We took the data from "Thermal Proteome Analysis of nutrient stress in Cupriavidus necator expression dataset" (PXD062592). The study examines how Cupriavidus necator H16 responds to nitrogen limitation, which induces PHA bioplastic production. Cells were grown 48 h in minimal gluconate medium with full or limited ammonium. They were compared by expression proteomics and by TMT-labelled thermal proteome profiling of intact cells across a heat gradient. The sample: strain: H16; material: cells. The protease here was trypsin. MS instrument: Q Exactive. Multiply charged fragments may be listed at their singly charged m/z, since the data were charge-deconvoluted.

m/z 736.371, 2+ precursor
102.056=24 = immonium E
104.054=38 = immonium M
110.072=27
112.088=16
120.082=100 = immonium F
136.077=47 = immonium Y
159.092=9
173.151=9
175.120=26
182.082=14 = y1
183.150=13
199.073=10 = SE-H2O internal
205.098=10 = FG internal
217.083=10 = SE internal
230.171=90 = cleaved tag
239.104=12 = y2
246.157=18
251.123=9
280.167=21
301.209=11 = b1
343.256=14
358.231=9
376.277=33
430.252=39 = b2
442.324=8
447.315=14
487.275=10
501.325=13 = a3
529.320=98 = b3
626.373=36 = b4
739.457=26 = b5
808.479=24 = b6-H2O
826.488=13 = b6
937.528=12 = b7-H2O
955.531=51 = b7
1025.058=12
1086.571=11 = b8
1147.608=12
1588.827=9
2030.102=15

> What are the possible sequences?
* [TMT6plex]-AEVPLSEMFGY	firm, 99%

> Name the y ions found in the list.
y1 and y2.